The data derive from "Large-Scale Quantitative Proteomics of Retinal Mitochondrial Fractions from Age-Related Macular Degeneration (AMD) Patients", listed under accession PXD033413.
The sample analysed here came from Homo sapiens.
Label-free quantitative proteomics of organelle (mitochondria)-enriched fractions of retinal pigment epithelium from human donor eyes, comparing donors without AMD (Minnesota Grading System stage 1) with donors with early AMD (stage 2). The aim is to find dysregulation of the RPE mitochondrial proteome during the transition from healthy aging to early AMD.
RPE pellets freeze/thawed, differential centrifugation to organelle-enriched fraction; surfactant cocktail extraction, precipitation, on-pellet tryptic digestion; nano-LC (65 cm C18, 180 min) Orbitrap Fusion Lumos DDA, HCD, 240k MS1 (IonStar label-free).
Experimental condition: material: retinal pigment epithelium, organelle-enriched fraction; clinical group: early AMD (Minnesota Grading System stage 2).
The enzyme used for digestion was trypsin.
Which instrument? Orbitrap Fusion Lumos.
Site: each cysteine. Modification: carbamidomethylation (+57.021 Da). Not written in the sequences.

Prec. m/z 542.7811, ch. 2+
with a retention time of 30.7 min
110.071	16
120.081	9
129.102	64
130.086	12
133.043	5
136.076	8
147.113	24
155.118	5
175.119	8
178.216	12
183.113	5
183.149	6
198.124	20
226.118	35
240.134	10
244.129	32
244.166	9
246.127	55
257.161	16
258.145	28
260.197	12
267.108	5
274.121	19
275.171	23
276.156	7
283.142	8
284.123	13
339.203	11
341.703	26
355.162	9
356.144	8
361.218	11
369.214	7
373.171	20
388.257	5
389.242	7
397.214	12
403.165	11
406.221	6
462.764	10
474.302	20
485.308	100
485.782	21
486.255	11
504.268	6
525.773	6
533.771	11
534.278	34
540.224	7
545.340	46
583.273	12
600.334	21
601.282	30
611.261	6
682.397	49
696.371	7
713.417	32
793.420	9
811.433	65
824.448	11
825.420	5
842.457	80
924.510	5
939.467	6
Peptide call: CLEHALTAR[Methyl]
Confidence: 0.50
Other candidates: something unlisted, probability 0.50
Matched peaks:
110.071	16 imm. H
120.081	9 unassigned
129.102	64 unassigned
130.086	12 unassigned
133.043	5 a1
136.076	8 unassigned
147.113	24 unassigned
155.118	5 unassigned
175.119	8 unassigned
178.216	12 unassigned
183.113	5 unassigned
183.149	6 unassigned
198.124	20 unassigned
226.118	35 unassigned
240.134	10 unassigned
244.129	32 unassigned
244.166	9 unassigned
246.127	55 a2
257.161	16 unassigned
258.145	28 unassigned
260.197	12 unassigned
267.108	5 unassigned
274.121	19 b2
275.171	23 unassigned
276.156	7 unassigned
283.142	8 unassigned
284.123	13 unassigned
339.203	11 unassigned
341.703	26 y6^2+
355.162	9 unassigned
356.144	8 unassigned
361.218	11 y3
369.214	7 unassigned
373.171	20 unassigned
388.257	5 unassigned
389.242	7 unassigned
397.214	12 y7-18^2+
403.165	11 b3
406.221	6 y7^2+
462.764	10 y8^2+
474.302	20 y4
485.308	100 unassigned
485.782	21 unassigned
486.255	11 unassigned
504.268	6 unassigned
525.773	6 unassigned
533.771	11 parent-18^2+
534.278	34 parent-17^2+
540.224	7 b4
545.340	46 y5
583.273	12 unassigned
600.334	21 unassigned
601.282	30 unassigned
611.261	6 b5
682.397	49 y6
696.371	7 unassigned
713.417	32 unassigned
793.420	9 y7-18
811.433	65 y7
824.448	11 unassigned
825.420	5 unassigned
842.457	80 unassigned
924.510	5 y8
939.467	6 unassigned